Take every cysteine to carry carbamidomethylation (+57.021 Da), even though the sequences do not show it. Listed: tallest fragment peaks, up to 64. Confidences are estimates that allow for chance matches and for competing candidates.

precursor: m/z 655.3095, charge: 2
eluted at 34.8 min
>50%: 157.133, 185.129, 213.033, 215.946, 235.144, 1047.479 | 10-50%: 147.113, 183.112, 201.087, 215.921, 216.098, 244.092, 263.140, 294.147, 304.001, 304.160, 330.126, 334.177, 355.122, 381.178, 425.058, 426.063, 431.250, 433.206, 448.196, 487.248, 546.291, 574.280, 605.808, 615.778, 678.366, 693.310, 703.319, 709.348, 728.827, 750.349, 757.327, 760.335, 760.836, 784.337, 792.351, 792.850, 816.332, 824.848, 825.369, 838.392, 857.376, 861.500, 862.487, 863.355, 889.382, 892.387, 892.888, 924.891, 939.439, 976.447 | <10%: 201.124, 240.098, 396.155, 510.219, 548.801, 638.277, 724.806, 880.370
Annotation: y1 (147.113) | y4 (487.248) | y5 (574.280) | y6 (703.319) | y7 (863.355) | y8 (976.447) | y9 (1047.479) | b2 (263.140) | b3 (334.177) | a2 (235.144)
Sequence: YVALCESPQDK
Estimated confidence: very strong
Next best: none
Monoisotopic mass: 1308.6020 Da
Explained intensity: 20%
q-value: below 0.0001
Protein match: TBC1 domain family member 15 (TBC1D15, A0A3Q1MTW0)
Location: 180-190
Protein's organism: Bos taurus
Observed mass: 1308.604 Da
Order not fixed by the main ion series: Y1-V2, P8-D10
Another precursor seems to contribute: EDQTEYLEER [z=2] - y2 (304.160) | y3 (433.206) | y4 (546.291) | y5 (709.348) | y6 (838.392) | y7 (939.439)

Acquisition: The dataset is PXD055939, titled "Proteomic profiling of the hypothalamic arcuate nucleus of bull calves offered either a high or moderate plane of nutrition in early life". Sample organism: Bos taurus. The sample: material: hypothalamic arcuate nucleus. Protease: trypsin. Instrument = Q Exactive HF; fragmentation = HCD.